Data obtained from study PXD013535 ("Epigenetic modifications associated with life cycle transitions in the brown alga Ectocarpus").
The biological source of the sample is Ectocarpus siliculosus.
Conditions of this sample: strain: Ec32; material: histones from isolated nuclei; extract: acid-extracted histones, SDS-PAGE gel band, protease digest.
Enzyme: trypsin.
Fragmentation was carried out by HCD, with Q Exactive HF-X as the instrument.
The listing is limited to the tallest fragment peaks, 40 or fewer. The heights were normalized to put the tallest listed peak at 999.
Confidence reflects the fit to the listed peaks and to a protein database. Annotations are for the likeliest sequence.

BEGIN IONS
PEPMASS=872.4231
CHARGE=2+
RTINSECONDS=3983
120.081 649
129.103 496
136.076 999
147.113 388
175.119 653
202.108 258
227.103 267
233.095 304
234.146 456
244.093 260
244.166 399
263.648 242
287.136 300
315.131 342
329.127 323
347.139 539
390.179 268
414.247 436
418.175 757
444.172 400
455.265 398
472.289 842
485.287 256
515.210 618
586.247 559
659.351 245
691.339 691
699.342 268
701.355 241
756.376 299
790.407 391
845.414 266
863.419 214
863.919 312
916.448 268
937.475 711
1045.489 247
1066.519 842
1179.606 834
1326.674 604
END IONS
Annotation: 147.113 (y1) | 234.146 (y2) | 691.339 (y6) | 790.407 (y7) | 937.475 (y8) | 1066.519 (y9) | 1179.606 (y10) | 1326.674 (y11) | 756.376 (y13++) | 233.095 (b2) | 347.139 (b3) | 418.175 (b4) | 129.103 (y1-H2O) | 329.127 (b3-H2O) | 390.179 (a4) | 863.419 (prec-H2O++) | 863.919 (prec-NH3++) | 287.136 (internal TNA) | 120.081 (imm F)
Ranking:
1. MTNAFLEFVGRDESK [99%]
PTMs: none
Formula: C76H118N20O25S
Calculated monoisotopic mass: 1742.8298 Da
Share of listed intensity explained: 53%
Bonds covered: 10 of 14
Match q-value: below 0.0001
Stretches of unproven order: M1-T2, G10-E13